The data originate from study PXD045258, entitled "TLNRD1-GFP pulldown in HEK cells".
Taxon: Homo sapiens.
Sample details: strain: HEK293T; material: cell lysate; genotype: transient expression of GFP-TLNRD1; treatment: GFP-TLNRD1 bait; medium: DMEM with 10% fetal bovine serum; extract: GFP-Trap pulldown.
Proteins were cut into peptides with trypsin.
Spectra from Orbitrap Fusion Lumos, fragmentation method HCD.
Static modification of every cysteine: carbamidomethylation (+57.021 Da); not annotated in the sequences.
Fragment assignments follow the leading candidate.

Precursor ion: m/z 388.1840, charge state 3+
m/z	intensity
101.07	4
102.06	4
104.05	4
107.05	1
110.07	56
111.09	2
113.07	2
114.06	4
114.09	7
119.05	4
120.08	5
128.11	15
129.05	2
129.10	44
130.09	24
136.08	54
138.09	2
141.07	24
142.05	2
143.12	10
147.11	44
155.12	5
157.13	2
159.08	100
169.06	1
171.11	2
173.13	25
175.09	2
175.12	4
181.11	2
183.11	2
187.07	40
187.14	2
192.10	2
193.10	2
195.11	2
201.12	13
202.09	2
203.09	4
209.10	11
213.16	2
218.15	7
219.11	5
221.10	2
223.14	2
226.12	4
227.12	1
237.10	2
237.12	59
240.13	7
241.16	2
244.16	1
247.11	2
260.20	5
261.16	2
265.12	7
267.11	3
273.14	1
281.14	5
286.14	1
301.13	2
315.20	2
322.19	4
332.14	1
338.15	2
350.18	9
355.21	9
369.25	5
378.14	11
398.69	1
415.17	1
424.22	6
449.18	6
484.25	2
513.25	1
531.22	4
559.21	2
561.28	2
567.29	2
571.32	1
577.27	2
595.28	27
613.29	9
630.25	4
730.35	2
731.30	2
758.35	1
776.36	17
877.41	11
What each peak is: [(102.06, "imm(E)"), (110.07, "imm(H)"), (129.10, "y1-H2O"), (130.09, "y1-NH3"), (136.08, "imm(Y)"), (143.12, "int(AV-CO)"), (147.11, "y1"), (159.08, "a2"), (169.06, "b2-H2O"), (171.11, "int(AV)"), (181.11, "int(HA-CO)"), (187.07, "b2"), (201.12, "y2-NH3"), (209.10, "int(HA)"), (218.15, "y2"), (237.12, "int(TY-CO)"), (247.11, "int(TY-H2O)"), (265.12, "int(TY)"), (267.11, "int(EH)"), (286.14, "b3"), (338.15, "int(EHA)"), (355.21, "y3"), (484.25, "y4"), (559.21, "int(YT(+27.99)EH)"), (595.28, "y5-H2O"), (613.29, "y5"), (758.35, "y6-H2O"), (776.36, "y6"), (877.41, "y7")]
What it could be:
* DAVTYT(+27.99)EHAK [highly likely, 90%]
Molecular formula: C50H75N13O19
Intensity explained: 70%
Bond coverage: 8 of 9
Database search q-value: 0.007
Measured neutral mass: 1161.530 Da
Order not shown by the fragments: D1-A2